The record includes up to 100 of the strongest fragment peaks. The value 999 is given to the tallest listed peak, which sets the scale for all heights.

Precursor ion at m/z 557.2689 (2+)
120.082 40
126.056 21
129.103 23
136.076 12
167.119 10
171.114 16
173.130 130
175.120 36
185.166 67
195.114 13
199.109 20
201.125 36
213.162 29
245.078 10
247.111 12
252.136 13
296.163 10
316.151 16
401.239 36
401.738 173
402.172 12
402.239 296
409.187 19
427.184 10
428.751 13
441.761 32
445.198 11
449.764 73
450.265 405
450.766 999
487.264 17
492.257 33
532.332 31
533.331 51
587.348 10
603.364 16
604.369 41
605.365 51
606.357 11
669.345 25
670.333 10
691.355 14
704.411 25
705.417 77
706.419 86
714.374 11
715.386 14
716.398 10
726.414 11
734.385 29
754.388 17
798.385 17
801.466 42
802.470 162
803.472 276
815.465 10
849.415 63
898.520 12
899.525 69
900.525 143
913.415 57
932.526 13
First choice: SLDELFSM(ox)R (highly likely, 90%)
PTMs: oxidation on M8
Molecular formula: C47H76N12O17S
Matched intensity: 13%
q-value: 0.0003
Source protein: DNA-directed RNA polymerase subunit beta' (rpoC, A0A4P6HIE3)
Protein positions: 2-10
Observed mass: 1112.523 Da
Residues the ladder does not order: S1-L2, L5-F6, S7-M8
Assignments:
175.120 → y1
409.187 → y3
669.345 → y5
798.385 → y6
913.415 → y7
201.125 → b2
316.151 → b3
445.198 → b4
492.257 → y4-CH4SO
734.385 → y6-CH4SO
849.415 → y7-CH4SO
427.184 → b4-H2O
173.130 → a2
120.082 → imm. F
Probable second peptide in the scan: LVPPTAPFLR, 2+, precursor 555.84. Ions: b2 213.162, y4 532.332, y5 603.364, y6 704.411, y7 801.466, y8 898.520

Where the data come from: Sample details: material: cells; genotype: wild type; treatment: electron donor: methanol; dose: 20 mM; medium: sulfate basal medium with cobalt and vitamin B12; time: mid-exponential phase. enzyme=trypsin. Tandem mass spectra were obtained on Orbitrap Exploris 480 by means of HCD fragmentation.